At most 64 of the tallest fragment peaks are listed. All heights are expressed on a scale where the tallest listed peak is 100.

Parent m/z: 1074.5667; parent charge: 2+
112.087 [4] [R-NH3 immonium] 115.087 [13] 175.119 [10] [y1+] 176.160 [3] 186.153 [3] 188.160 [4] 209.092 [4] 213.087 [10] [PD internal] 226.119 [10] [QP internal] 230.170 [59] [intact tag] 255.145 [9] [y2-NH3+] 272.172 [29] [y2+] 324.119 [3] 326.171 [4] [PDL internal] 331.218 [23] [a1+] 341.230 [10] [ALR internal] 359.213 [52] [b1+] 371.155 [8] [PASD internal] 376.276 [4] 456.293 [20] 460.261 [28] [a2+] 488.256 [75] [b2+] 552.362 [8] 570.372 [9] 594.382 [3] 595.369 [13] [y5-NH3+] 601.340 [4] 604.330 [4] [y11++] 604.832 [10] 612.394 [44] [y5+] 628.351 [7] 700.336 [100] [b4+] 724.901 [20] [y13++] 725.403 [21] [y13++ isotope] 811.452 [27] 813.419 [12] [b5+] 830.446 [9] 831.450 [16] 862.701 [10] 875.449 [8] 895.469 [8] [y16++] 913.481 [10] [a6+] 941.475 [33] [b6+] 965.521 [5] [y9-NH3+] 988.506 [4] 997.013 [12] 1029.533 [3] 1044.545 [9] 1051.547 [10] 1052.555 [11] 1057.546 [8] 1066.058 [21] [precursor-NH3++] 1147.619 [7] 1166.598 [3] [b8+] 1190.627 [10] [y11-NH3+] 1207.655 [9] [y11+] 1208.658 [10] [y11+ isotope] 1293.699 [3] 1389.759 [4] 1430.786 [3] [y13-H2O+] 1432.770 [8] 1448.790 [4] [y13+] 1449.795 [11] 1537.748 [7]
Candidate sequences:
1. (tmt)-EEPDLQPQPASDALRPR, 99%
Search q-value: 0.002; Species: Mus musculus

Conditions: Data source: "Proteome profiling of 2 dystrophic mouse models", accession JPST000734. Sample from Mus musculus. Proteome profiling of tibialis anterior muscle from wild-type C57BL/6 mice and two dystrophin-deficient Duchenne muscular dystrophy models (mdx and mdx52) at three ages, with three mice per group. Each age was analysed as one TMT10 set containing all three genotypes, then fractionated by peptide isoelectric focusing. Experimental condition: strain: C57BL/6 background; material: tibialis anterior muscle; health: mixed: healthy and Duchenne muscular dystrophy models; time: 16 weeks of age; multiplexed genotypes: wild type, mdx, mdx52 (3 mice each); fraction: IEF fraction 32. The enzyme used for digestion was trypsin. For these measurements the instrument was Q Exactive and fragmentation was done by HCD.